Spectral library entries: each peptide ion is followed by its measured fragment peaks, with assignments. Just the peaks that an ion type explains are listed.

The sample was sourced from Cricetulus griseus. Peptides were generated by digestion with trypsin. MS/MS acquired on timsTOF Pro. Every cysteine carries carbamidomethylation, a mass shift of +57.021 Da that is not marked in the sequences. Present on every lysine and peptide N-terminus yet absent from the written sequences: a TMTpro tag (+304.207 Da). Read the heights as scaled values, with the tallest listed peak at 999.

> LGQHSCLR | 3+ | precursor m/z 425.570
<pre>
- 110.072   999 = imm. H
- 175.119   46 = y1
- 390.301   35 = a1
- 418.296   41 = b1
- 448.238   26 = y3
- 475.317   27 = b2
- 535.266   29 = y4
- 654.305   11 = y5-H2O
- 672.326   17 = y5
- 857.408   13 = y7
</pre>
Confidence in the match: 98%

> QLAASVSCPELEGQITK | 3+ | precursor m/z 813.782
<pre>
- 433.272   326 = b1
- 451.323   228 = y1
- 481.289   167 = y6-H2O 2+
- 546.361   387 = b2
- 552.365   835 = y2
- 617.396   594 = b3
- 665.449   606 = y3
- 688.432   196 = b4
- 757.446   235 = b5-H2O
- 775.466   973 = b5
- 793.497   350 = y4
- 833.512   215 = y5-NH3
- 850.532   999 = y5
- 856.526   198 = b6-H2O
- 874.531   386 = b6
- 943.555   205 = b7-H2O
- 1103.588   310 = b8-H2O
- 1121.589   300 = b8
</pre>
Confidence in the match: 99%

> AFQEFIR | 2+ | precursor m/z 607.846
<pre>
- 120.081   999 = imm. F
- 158.094   82 = y1-NH3
- 348.256   17 = a1
- 376.252   46 = b1
- 387.166   24 = int(FQE-H2O)
- 405.177   31 = int(FQE)
- 435.275   31 = y3
- 523.320   44 = b2
- 564.310   18 = y4
- 651.375   44 = b3
- 752.424   18 = a4
- 780.416   61 = b4
- 839.442   69 = y6
- 910.480   15 = b5-NH3
</pre>
Confidence in the match: 85%